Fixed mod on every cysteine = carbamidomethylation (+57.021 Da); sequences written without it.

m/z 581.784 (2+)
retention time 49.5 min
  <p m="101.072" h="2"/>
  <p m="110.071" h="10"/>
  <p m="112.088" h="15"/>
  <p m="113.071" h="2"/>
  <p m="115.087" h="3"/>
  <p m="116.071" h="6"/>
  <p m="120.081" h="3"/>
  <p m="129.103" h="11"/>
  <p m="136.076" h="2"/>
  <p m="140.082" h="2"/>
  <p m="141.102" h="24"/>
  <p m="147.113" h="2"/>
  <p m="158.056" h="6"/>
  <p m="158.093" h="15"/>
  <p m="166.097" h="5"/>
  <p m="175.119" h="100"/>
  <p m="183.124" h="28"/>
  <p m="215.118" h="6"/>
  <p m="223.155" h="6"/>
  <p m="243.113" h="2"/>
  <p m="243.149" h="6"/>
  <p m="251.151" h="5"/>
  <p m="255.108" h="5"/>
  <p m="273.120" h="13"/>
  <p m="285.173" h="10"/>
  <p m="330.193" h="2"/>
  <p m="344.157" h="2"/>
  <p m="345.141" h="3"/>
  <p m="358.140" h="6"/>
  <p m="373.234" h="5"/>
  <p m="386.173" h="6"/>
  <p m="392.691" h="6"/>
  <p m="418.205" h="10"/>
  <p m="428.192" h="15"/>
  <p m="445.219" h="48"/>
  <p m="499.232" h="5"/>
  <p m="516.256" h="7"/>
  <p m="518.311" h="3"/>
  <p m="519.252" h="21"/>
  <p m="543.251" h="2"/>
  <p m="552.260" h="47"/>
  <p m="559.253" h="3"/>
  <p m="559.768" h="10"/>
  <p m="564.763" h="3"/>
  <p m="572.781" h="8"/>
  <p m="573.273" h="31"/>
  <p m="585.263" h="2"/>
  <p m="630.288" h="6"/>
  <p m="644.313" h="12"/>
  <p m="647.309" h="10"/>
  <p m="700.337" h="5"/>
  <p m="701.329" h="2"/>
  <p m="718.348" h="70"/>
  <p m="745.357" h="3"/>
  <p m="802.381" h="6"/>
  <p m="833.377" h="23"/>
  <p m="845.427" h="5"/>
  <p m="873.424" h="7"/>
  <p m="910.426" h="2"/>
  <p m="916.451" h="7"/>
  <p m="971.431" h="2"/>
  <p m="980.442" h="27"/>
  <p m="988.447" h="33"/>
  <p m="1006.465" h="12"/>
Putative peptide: (+26)-RFDAQTGADR (0.90)
Matched intensity: 70%
Cleavages seen: 9 of 9
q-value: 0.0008
From protein: 26S proteasome regulatory subunit 6B (PSMC4, P43686)
Protein positions: 274-283
Taxon: Homo sapiens
Neutral mass: 1161.553 Da
Residues whose order the peaks leave open: none
Fragment annotation:
* 101.072 = imm(Q)
* 112.088 = imm(R-NH3)
* 120.081 = imm(F)
* 158.093 = y1-NH3
* 175.119 = y1
* 183.124 = b1
* 273.120 = y2-NH3
* 330.193 = b2
* 344.157 = y3-NH3
* 345.141 = internal-TGAD
* 392.691 = b7-H2O++
* 418.205 = y4
* 428.192 = b3-NH3
* 445.219 = b3
* 499.232 = b4-NH3
* 516.256 = b4
* 519.252 = y5
* 572.781 = precursor-H2O++
* 573.273 = precursor-NH3++
* 630.288 = y6-NH3
* 644.313 = b5
* 647.309 = y6
* 700.337 = y7-H2O
* 718.348 = y7
* 745.357 = b6
* 802.381 = b7
* 833.377 = y8
* 845.427 = a8
* 873.424 = b8
* 980.442 = y9
* 988.447 = b9

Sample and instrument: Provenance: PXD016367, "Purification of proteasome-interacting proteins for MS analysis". This sample is of Homo sapiens origin. Formaldehyde cross-linking, lysis with bortezomib, anti-FLAG agarose pull-down, 3xFLAG peptide elution, decrosslinking in LDS buffer, short SDS-PAGE, in-gel trypsin digestion, LC-MS/MS on Q Exactive. Sample conditions: strain: HCT116; material: cells; genotype: PSMD6-EGFP-3xFLAG knock-in (homozygous); treatment: formaldehyde cross-linking 0.2%; extract: anti-FLAG pull-down, FLAG peptide elution. Proteolysis: trypsin. How were the spectra acquired? On Q Exactive, using HCD.